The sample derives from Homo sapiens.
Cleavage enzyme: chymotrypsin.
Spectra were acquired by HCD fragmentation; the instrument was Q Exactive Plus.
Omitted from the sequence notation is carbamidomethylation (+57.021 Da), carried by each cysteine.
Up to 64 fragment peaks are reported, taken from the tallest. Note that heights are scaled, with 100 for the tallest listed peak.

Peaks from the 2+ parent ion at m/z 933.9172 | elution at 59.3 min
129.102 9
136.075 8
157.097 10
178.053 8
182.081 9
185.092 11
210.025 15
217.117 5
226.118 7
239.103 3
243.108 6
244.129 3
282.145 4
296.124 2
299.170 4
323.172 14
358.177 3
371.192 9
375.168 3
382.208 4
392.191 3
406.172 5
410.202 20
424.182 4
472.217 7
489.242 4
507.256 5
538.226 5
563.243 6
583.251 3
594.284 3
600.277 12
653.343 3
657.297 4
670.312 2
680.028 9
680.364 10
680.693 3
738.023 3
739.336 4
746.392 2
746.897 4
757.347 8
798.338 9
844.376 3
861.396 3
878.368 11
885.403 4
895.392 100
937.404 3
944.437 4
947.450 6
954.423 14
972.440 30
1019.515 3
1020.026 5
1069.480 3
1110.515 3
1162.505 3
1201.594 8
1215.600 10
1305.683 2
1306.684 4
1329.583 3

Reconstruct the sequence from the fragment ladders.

The precursor's neutral mass is 1865.820 Da, given m/z 933.9172 and charge 2+.

The y-ion series, read from the C-terminus, with a start of 19.018 (water plus a proton):
y1 182.081: +163.063 = Y
y2 239.103: +57.022 = G
y3 296.124: +57.021 = G
y4 424.182: +128.058 = Q
y5 538.226: +114.044 = N
y7 798.338: +260.112 = maybe L/I + M(+15.99), or P + Y; order not shown
y8 895.392: +97.054 = P
MH+ - last y ion: 971.44 = a gap (residues unknown)

b fragments, read from the N-terminus, starting with one proton (1.007):
b2 185.092: +184.085 = maybe P + S; order not shown
b3 282.145: +97.053 = P
b4 410.202: +128.057 = Q
b5 507.256: +97.054 = P
b6 594.284: +87.028 = S
b7 757.347: +163.063 = Y
b8 844.376: +87.029 = S
b9 972.440: +128.064 = Q
b10 1069.480: +97.040 = P

What the steps support is [gap 184.085]PQPSYSQP[gap 260.112]NQGGY; they leave the rest open.

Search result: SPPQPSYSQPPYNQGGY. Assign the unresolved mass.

SP weighs 184.085, for the gap of 184.085.
PY weighs 260.116, for the gap of 260.112.
Total: 1865.822 Da calculated, 1865.820 Da from the precursor.

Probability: 99%
Identified fragments: y1 = 182.081; y2 = 239.103; y3 = 296.124; y4 = 424.182; y5 = 538.226; y7 = 798.338; y8 = 895.392; b2 = 185.092; b3 = 282.145; b4 = 410.202; b5 = 507.256; b6 = 594.284; b7 = 757.347; b8 = 844.376; b9 = 972.440; b10 = 1069.480; y4-H2O = 406.172; y8-NH3 = 878.368; b4-H2O = 392.191; b5-H2O = 489.242; b7-H2O = 739.336; b9-H2O = 954.423; a2 = 157.097; a4 = 382.208; int. PQ = 226.118; int. NQ = 243.108; int. PPQ = 323.172; int. PPY = 358.177; int. PYN = 375.168; int. PPYN = 472.217; int. PSYSQ = 563.243; int. PPYNQ = 600.277; int. PPYNQG = 657.297; Imm-Y = 136.075